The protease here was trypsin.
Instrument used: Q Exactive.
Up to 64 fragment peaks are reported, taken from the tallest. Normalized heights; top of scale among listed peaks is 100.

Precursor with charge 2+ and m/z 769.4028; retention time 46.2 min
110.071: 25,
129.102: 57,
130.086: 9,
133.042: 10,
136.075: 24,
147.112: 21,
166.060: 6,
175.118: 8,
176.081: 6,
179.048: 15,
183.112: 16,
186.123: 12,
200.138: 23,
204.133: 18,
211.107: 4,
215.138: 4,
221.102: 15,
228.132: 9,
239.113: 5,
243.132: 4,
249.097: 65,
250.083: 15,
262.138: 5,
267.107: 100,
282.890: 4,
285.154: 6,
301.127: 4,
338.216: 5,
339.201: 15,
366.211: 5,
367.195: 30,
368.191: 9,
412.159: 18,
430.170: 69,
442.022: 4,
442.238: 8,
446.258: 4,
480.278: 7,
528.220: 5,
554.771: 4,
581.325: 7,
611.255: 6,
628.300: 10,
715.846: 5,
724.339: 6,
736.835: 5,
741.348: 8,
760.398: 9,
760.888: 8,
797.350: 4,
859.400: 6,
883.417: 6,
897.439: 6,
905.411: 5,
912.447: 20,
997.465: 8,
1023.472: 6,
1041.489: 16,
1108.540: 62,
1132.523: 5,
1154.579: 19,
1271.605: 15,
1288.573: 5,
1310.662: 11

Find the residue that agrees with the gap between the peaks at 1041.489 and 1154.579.
Gap of 113.090 observed, consistent with residue mass 113.084 for leucine or isoleucine (L/I).

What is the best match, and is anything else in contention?
QVGVLEGNLGETGHK (0.98)

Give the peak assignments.
| m/z | ion |
|---|---|
| 110.071 | immonium H |
| 129.102 | y1-H2O |
| 130.086 | y1-NH3 |
| 147.112 | y1 |
| 200.138 | a2 |
| 211.107 | b2-NH3 |
| 228.132 | b2 |
| 285.154 | b3 |
| 366.211 | b4-H2O |
| 367.195 | b4-NH3 |
| 442.238 | y4 |
| 480.278 | b5-NH3 |
| 628.300 | y6 |
| 760.398 | parent-H2O 2+ |
| 760.888 | parent-NH3 2+ |
| 912.447 | y9 |
| 1023.472 | y10-H2O |
| 1041.489 | y10 |
| 1154.579 | y11 |
| 1310.662 | y13 |
Probable second peptide in the scan: EHYPNGVC[Carbamidomethyl]TIYGK, 2+, precursor 769.36. Ions: y2 204.133, b2 267.107, b3 430.170, y5 581.325, b7 797.350, y8 897.439, y10 1108.540, y11 1271.605